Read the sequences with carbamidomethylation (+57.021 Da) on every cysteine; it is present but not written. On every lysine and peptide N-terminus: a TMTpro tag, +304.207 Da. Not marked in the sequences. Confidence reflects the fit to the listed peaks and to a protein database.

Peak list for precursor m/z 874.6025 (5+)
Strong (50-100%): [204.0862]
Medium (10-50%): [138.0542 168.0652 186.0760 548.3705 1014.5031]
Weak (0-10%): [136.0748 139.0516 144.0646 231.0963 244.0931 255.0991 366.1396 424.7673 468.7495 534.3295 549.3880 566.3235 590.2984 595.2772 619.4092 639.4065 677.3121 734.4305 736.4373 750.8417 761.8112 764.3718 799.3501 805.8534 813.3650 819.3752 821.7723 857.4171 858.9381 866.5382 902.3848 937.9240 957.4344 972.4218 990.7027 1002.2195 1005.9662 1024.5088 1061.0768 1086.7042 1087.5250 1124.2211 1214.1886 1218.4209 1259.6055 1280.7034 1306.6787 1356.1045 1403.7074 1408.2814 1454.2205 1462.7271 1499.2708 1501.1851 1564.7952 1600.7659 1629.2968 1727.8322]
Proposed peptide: no reliable match
Neutral mass: 4367.976 Da

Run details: Sample from Homo sapiens. The sample: run type: fraction series; material: spinal cord tissue; extract: high-pH reversed-phase peptide fraction; fraction: 49. The proteins were cleaved with trypsin. Instrument: Orbitrap Astral (fragmentation by HCD).